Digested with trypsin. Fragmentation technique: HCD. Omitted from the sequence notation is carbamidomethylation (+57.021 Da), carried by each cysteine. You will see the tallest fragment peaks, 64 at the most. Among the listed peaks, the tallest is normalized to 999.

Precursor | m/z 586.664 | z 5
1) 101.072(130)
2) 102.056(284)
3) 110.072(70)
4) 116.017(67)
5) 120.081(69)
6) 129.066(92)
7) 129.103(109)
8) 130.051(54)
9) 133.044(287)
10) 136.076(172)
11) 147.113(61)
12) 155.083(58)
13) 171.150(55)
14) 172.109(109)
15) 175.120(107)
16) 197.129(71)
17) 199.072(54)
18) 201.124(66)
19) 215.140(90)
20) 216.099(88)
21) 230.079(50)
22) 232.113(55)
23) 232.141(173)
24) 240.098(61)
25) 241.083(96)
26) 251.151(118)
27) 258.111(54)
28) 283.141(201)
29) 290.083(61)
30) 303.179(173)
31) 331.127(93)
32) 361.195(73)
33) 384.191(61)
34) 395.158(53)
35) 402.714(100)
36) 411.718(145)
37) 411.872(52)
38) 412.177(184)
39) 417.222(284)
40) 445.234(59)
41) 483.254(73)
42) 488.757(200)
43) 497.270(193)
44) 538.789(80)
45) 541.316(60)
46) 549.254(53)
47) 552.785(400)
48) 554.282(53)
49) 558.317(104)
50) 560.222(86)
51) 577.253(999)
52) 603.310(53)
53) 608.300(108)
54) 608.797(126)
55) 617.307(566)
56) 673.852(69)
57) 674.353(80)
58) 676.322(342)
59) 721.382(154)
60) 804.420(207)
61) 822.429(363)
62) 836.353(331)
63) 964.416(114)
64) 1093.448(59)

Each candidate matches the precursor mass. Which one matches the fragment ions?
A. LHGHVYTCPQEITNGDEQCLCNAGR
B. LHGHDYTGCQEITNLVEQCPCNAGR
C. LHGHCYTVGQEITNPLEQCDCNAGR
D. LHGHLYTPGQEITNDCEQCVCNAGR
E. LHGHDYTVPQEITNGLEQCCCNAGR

Candidate D, LHGHLYTPGQEITNDCEQCVCNAGR.

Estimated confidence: very strong
Ions assigned:
immonium Q	101.07
immonium E	102.06
immonium H	110.07
int. AG	129.07
immonium C(cam)	133.04
immonium Y	136.08
int. PG	155.08
y1	175.12
int. IT-18	197.13
int. IT	215.14
int. TN	216.10
int. ND	230.08
y2	232.14
int. QE-18	240.10
b2	251.15
int. QE	258.11
int. PGQ	283.14
int. CE	290.08
y3	303.18
int. TND	331.13
b6^2	361.20
int. TPGQ	384.19
b7-18^2	402.71
b7^2	411.72
b11^3	411.87
y4	417.22
b4	445.23
b13^3	483.25
b9^2	488.76
b10^2	552.79
b5	558.32
y5-17	560.22
y5	577.25
b11-18^2	608.30
b11-17^2	608.80
b11^2	617.31
b12^2	673.85
b12^2+i	674.35
y6	676.32
b6	721.38
b7-18	804.42
b7	822.43
y7	836.35
y8	964.42
y9	1093.45